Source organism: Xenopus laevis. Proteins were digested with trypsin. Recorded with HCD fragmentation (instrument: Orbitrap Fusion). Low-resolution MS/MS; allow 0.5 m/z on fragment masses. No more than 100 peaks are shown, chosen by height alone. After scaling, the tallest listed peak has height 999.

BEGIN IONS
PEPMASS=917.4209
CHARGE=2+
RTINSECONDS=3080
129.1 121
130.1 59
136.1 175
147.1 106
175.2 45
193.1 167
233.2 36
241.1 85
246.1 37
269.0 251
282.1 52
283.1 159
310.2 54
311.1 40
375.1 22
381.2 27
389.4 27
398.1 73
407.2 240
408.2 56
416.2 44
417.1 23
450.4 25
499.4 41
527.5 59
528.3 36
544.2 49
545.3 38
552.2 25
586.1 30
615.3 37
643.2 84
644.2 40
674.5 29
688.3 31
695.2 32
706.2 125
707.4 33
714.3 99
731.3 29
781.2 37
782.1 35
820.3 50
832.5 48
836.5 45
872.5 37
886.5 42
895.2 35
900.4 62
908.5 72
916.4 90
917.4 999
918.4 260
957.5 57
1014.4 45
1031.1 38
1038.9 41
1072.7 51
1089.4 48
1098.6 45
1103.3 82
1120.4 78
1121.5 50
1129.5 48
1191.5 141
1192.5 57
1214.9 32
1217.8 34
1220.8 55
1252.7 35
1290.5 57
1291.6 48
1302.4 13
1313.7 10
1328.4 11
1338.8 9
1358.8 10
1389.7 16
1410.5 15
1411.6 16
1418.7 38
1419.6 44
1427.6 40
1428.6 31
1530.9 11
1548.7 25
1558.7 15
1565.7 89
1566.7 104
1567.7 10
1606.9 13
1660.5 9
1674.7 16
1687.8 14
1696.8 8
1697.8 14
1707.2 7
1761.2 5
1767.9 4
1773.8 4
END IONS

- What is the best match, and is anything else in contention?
  HMFQVAWNNPSDPYK
Assignment confidence: secure

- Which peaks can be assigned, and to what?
  147.1 → y1
310.2 → y2
407.2 → y3
706.2 → y6
820.3 → y7
1120.4 → y9
1191.5 → y10
1290.5 → y11
1418.7 → y12
1565.7 → y13
1696.8 → y14
269.0 → b2
416.2 → b3
544.2 → b4
643.2 → b5
714.3 → b6
900.4 → b7
1014.4 → b8
1427.6 → b12
1687.8 → b14
129.1 → y1-H2O
688.3 → y6-H2O
398.1 → b3-H2O
1410.5 → b12-NH3
241.1 → a2
615.3 → a5
908.5 → parent-H2O++
136.1 → Imm-Y
408.2 → y3 M+1
644.2 → b5 M+1
1121.5 → y9 M+1
1192.5 → y10 M+1
1291.6 → y11 M+1
1411.6 → b12-NH3 M+1
1428.6 → b12 M+1
1566.7 → y13 M+1

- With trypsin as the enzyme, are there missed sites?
  None present.

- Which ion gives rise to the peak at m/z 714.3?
  The ion b6 gives the peak at m/z 714.3; it corresponds to the first 6 residues (HMFQVA), charge 1+.